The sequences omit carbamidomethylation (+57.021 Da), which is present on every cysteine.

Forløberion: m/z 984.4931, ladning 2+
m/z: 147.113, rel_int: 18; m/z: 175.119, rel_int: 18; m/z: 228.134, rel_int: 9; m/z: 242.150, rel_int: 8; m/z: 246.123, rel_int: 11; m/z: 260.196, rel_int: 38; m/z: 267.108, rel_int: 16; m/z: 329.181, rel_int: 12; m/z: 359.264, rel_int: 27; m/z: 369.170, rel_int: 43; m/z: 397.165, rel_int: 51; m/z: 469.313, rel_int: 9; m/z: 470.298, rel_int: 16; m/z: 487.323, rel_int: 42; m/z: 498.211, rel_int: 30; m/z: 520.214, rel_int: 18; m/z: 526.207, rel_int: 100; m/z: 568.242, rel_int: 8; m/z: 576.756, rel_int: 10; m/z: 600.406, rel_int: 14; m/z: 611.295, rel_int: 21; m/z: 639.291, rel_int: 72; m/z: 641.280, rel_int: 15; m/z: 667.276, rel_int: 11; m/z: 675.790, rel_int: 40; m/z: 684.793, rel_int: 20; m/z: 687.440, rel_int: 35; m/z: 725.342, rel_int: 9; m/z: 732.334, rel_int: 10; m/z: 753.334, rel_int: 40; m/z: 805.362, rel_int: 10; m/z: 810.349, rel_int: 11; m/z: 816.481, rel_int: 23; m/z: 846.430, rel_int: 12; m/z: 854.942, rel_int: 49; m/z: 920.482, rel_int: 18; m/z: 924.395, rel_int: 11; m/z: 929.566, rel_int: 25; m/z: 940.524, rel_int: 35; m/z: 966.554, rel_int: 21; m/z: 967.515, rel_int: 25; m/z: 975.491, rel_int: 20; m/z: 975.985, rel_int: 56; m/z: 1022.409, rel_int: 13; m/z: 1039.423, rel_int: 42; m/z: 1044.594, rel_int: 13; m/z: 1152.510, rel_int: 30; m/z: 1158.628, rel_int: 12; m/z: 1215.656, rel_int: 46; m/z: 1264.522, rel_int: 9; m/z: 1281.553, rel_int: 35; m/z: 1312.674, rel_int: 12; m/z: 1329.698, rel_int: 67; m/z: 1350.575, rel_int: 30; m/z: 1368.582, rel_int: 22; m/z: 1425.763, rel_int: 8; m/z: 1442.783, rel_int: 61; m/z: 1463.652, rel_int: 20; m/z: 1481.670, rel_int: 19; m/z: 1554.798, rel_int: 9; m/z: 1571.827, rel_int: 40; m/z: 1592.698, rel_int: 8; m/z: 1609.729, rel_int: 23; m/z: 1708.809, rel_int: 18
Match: AGMHELNGNDIESIQVLK [firm, 99%]
Backbone bonds with an ion: 15 of 17 | Protein match: TonB-dependent outer membrane receptor (PBR_2400, D8DUK7) | Position in protein: 172-189 | Species: Segatella baroniae
Ion assignments: y1+ +K 147.113; y2+ +L 260.196; y3+ +V 359.264; y4+ +Q 487.323; y5+ +I 600.406; y6+ +S 687.440; y7+ +E 816.481; y8+ +I 929.566; y9+ +D 1044.594; y10+ +N 1158.628; y11+ +G 1215.656; y12+ +N 1329.698; y13+ +L 1442.783; y14+ +E 1571.827; y15++ +H 854.942; b4+ 397.165; b5+ +E 526.207; b6+ +L 639.291; b7+ +N 753.334; b8+ +G 810.349; b9+ +N 924.395; b10+ +D 1039.423; b10++ 520.214; b11+ +I 1152.510; b11++ 576.756; b12+ +E 1281.553; b12++ 641.280; b13+ +S 1368.582; b13++ 684.793; b14+ +I 1481.670; b15+ +Q 1609.729; b15++ 805.362; b16+ +V 1708.809; y4-H2O+ 469.313; y4-NH3+ 470.298; y12-NH3+ 1312.674; y13-NH3+ 1425.763; y14-NH3+ 1554.798; y15-NH3++ 846.430; b10-NH3+ 1022.409; b11-NH3++ 568.242; b12-NH3+ 1264.522; b13-H2O+ 1350.575; b13-H2O++ 675.790; b14-H2O+ 1463.652; b14-H2O++ 732.334; b15-NH3+ 1592.698; a4+ 369.170; a5+ 498.211; a6+ 611.295; a7+ 725.342; p-H2O++ 975.491; p-NH3++ 975.985; int. LN 228.134; int. IQ 242.150; int. HE 267.108; int. SIQ 329.181

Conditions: Sample: Segatella baroniae B14. Prevotella bryantii B14 was grown anaerobically with or without monensin (ethanol vehicle control) and sampled over 72 h for label-free proteomics. The design compares monensin-treated and control cultures across time points, with triplicate cultures. Sample details: strain: B14; material: cells; medium: M2-B. Proteins were digested with trypsin. Mass spectrometer: Q Exactive HF. Fragmentation method: HCD.